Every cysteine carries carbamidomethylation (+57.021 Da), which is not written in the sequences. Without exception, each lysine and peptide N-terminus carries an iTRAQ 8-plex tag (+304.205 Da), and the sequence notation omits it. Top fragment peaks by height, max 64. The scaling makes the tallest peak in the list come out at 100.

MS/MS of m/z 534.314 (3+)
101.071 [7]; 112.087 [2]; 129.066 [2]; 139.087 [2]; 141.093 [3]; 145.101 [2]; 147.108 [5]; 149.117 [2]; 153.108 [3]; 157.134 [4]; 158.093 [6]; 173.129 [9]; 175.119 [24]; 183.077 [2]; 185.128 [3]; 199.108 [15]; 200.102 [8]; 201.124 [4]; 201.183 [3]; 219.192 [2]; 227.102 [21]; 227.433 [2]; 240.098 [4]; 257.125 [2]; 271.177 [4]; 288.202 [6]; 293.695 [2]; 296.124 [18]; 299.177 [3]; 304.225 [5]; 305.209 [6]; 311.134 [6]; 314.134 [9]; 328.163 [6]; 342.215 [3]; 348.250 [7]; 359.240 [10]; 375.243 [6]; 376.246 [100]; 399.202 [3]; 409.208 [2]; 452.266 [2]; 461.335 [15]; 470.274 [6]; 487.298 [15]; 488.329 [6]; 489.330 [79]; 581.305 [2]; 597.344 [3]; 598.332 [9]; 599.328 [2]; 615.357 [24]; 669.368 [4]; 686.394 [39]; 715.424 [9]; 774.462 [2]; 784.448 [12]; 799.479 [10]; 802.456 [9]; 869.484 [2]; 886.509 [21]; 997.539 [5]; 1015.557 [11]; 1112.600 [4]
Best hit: ALPESLAQQALR, probability 99%
Formula: C63[13C]7H121N20[15N]O21
Monoisotopic mass: 1599.9251 Da
Intensity explained: 87%
Measured neutral mass: 1599.920 Da
Order not shown by the fragments: none
Explained peaks: Imm-Q (101.07), Imm-R-NH3 (112.09), int(LA-CO) (157.13), y1-NH3 (158.09), int(SL-CO) (173.13), y1 (175.12), int(LA) (185.13), int(PE-CO) (199.11), int(AQ) (200.10), int(SL) (201.12), int(PE) (227.10), int(QQ) (257.13), y2-NH3 (271.18), y2 (288.20), int(PES-H2O) (296.12), int(PES) (314.13), int(AQQ) (328.16), y3-NH3 (342.22), a1 (348.25), y3 (359.24), b1 (376.25), a2 (461.34), y4-NH3 (470.27), y4 (487.30), b2 (489.33), y5-NH3 (598.33), y5 (615.36), y6-NH3 (669.37), y6 (686.39), b4 (715.42), a5 (774.46), b5-H2O (784.45), y7 (799.48), b5 (802.46), y8-NH3 (869.48), y8 (886.51), y9-H2O (997.54), y9 (1015.56), y10 (1112.60)

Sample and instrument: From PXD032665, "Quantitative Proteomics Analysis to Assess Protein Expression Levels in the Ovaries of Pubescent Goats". Organism(s): Capra hircus. Recorded for this sample: strain: Anhui white goat; material: ovary; itraq mix: prepubertal and pubertal ovaries. The protease here was trypsin. Mass spectrometer: Q Exactive HF.